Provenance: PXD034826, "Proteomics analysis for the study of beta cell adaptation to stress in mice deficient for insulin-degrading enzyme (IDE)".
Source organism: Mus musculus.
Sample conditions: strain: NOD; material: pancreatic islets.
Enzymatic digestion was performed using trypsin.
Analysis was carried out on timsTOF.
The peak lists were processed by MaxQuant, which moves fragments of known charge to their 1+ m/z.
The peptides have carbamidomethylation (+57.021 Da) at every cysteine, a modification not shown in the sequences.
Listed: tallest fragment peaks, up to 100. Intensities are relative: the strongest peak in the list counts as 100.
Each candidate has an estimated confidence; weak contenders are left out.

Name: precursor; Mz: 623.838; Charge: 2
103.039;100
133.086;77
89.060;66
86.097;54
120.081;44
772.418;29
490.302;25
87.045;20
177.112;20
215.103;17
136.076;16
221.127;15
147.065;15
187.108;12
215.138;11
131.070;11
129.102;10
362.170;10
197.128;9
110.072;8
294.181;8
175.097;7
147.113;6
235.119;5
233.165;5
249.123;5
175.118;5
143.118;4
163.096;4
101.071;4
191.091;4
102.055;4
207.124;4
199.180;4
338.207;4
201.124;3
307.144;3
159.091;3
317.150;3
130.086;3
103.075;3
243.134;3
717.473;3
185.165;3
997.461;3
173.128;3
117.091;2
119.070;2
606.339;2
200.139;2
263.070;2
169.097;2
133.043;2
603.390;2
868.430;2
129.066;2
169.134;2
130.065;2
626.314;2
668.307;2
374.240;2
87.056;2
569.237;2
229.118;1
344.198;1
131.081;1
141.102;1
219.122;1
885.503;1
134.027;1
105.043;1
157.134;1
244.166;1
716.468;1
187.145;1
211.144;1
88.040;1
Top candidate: DVFLPSVDNLK
Reliability: near certain
Mods: none
Elemental formula: C57H91N13O18
Explained intensity: 27%
Taxon: Mus musculus
Precursor neutral mass: 1245.661 Da
Labelled peaks: 86.097 -> immonium L/I, 87.056 -> immonium N, 88.040 -> a1, 120.081 -> immonium F, 129.102 -> y1-H2O, 130.086 -> y1-NH3, 147.113 -> y1, 187.108 -> a2, 215.103 -> b2, 362.170 -> b3, 374.240 -> y3, 626.314 -> int. PSVDNL, 772.418 -> y7, 885.503 -> y8